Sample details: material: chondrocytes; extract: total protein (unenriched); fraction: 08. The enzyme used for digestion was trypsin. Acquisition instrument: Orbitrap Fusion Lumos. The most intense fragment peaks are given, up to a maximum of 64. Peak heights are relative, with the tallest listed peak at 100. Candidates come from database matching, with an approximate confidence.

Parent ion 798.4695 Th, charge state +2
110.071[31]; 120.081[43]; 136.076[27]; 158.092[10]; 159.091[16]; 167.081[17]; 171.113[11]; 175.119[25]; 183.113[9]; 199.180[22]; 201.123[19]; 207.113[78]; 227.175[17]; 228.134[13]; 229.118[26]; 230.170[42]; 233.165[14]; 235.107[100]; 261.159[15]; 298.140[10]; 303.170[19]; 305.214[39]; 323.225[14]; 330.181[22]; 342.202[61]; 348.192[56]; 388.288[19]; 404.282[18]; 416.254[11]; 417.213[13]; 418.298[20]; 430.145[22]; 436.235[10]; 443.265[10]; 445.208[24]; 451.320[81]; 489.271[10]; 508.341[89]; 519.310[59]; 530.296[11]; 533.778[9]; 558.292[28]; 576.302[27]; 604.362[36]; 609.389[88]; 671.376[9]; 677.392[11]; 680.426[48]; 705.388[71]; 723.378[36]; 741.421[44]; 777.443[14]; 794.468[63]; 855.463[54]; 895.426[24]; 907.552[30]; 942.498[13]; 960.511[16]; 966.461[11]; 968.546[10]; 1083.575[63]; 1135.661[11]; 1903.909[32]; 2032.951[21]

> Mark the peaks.
451.320  y1 +K[TMTpro]
508.341  y2 +G
609.389  y3 +T
680.426  y4 +A
794.468  y5 +N
907.552  y6 +L
1135.661  y8 +DL
235.107  b2 +SF
348.192  b3 +L
576.302  b5 +LD
777.443  y5-NH3
330.181  b3-H2O
443.265  b4-H2O
558.292  b5-H2O
671.376  b6-H2O
207.113  a2
199.180  internal LL-CO
201.123  internal LD-CO
227.175  internal LL
228.134  internal LN
229.118  internal LD
233.165  internal FL-CO
261.159  internal FL
342.202  internal LLD
489.271  internal FLLD
120.081  imm(F)
305.214  intact tag

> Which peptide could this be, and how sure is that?
SFLLDLLNATGK[TMTpro]
Assignment confidence: 99%

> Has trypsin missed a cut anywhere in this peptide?
No missed cleavages.

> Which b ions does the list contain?
b2, b3 and b5.